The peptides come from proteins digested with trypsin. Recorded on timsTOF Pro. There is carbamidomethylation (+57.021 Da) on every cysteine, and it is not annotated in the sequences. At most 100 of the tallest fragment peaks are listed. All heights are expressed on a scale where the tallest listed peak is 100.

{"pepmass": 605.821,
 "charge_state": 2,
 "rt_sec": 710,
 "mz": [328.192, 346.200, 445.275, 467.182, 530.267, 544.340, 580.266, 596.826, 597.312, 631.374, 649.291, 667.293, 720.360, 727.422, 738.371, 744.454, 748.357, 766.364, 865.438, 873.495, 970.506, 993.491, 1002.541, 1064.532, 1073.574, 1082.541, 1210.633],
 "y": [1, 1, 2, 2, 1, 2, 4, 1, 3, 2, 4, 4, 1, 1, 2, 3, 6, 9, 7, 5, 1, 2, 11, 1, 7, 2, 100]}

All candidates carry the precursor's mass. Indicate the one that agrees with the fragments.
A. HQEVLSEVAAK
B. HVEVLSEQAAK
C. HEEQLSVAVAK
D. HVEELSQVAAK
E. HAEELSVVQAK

Choice E, HAEELSVVQAK. How many b and y ions match? 3 for A, 3 for B, 3 for C, 3 for D and 14 for E.

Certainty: confident, 99%
Annotation: 328.192 is y3-H2O, 346.200 is y3, 445.275 is y4, 467.182 is b4, 544.340 is y5, 580.266 is b5, 596.826 is prec-H2O^2, 597.312 is prec-NH3^2, 631.374 is y6, 649.291 is b6-H2O, 667.293 is b6, 727.422 is y7-NH3, 738.371 is a7, 744.454 is y7, 748.357 is b7-H2O, 766.364 is b7, 865.438 is b8, 873.495 is y8, 993.491 is b9, 1002.541 is y9, 1064.532 is b10, 1073.574 is y10, 1210.633 is prec